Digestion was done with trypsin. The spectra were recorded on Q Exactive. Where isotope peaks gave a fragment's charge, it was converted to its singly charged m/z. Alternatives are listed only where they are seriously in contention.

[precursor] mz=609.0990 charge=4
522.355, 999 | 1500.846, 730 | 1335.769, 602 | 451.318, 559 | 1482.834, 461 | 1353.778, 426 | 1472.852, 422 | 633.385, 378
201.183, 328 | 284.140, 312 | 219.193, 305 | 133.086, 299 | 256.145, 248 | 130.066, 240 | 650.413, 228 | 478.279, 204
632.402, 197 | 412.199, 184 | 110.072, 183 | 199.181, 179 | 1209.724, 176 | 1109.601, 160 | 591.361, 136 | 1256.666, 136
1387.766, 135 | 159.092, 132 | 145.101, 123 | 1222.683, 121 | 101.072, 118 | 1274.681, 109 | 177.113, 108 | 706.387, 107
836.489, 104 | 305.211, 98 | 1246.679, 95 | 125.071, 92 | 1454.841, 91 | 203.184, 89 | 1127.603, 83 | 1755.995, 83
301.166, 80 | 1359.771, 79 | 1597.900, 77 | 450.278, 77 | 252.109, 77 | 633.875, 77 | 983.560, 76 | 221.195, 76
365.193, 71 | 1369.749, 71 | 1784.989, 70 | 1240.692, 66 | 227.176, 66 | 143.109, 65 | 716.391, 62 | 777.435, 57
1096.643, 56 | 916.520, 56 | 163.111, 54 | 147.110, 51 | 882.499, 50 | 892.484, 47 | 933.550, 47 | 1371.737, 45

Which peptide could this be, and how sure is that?
ILGGHLDAK(itraq8)GSFPWQAK(itraq8) [99%]

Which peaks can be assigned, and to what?
- 101.072: Imm-Q
- 110.072: Imm-H
- 159.092: Imm-W
- 199.181: a2
- 227.176: b2
- 252.109: internal GGH
- 256.145: internal PW-CO
- 284.140: internal PW
- 305.211: cleaved tag
- 365.193: internal LGGH
- 412.199: internal PWQ
- 450.278: a5
- 451.318: y1
- 478.279: b5
- 522.355: y2
- 591.361: b6
- 632.402: y3-H2O
- 633.385: y3-NH3
- 633.875: b10²⁺
- 650.413: y3
- 706.387: b7
- 836.489: y4
- 916.520: y5-NH3
- 933.550: y5
- 1209.724: b9
- 1335.769: b11-H2O
- 1353.778: b11
- 1472.852: a12
- 1482.834: b12-H2O
- 1500.846: b12
- 1597.900: b13